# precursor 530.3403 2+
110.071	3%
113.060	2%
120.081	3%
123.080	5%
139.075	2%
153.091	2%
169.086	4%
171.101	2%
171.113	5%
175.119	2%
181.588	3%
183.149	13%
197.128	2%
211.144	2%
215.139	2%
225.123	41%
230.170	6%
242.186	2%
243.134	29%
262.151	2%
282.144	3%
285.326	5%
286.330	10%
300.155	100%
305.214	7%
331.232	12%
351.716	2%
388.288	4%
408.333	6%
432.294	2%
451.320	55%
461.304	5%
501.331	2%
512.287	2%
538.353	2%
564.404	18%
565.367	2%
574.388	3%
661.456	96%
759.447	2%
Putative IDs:
1) (ac)-SIGVPIK(tmtpro), probability 0.99
PTMs: acetylation on the N-terminus and a TMTpro tag on K7; Chemical formula: C43[13C]7H87N9[15N]2O13; Theoretical neutral mass: 1058.6660 Da; Precursor mass error: +0.0 ppm; Matched intensity: 80%; Source protein: Small nuclear ribonucleoprotein Sm D3 (Snrpd3, P62320); Observed mass: 1058.666 Da; Order not shown by the fragments: S1-I2
Identified fragments: int(IG) = 171.113, int(PI-CO) = 183.149, int(VP) = 197.128, int(PI) = 211.144, a2+ = 215.139, b2-H2O+ = 225.123, b2+ = 243.134, b3-H2O+ = 282.144, b3+ = 300.155, whole tag = 305.214, y1+ = 451.320, y2+ = 564.404, y3+ = 661.456

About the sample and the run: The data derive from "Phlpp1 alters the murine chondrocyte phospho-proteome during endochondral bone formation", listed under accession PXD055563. Organism: Mus musculus. Experimental condition: material: chondrocytes; extract: phosphopeptide enriched (Fe-NTA); fraction: 05. Protease used: trypsin. The instrument in this experiment was Orbitrap Fusion Lumos.